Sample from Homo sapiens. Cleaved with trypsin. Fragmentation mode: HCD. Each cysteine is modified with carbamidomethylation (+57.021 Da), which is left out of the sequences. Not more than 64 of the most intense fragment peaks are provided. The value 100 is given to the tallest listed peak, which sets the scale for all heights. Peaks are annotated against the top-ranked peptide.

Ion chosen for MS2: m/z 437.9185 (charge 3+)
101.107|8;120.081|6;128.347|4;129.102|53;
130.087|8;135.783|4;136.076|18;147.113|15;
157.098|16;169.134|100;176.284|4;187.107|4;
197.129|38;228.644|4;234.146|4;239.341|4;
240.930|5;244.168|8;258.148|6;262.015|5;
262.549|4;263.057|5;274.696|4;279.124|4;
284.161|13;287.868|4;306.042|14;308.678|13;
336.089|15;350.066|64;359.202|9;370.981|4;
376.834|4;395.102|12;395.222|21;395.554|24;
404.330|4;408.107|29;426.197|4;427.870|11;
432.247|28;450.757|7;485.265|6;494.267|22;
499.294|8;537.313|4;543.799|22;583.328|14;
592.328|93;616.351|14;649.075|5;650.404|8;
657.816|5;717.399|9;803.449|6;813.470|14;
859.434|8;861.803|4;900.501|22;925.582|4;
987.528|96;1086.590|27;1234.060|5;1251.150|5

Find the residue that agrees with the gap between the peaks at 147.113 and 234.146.
The spacing comes out at 87.033. That corresponds to serine (S), residue mass 87.032.

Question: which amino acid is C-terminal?
Lysine, symbol K.

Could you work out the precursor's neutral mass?
1310.734 Da; that is (m/z − 1.00728) times 3.

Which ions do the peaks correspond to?
y1	147.113
y2	234.146
y4	537.313
y5	650.404
y6	813.470
y7	900.501
y7^2	450.757
y8	987.528
y8^2	494.267
y9	1086.590
y9^2	543.799
y10^2	592.328
b5	499.294
b10^2	583.328
y1-18	129.102
y1-17	130.087
y8-18^2	485.265
b4-17	395.222
a1	101.107
p-17^3	432.247
int(PV-28)	169.134
int(VS)	187.107
int(PV)	197.129
int(PVS)	284.161
imm F	120.081
imm Y	136.076

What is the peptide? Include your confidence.
KPVSSYLRFSK
Probability: 0.99
Alternative assignments: none close

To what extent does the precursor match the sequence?
The error is -0.8 ppm, given a calculated m/z of 437.9188.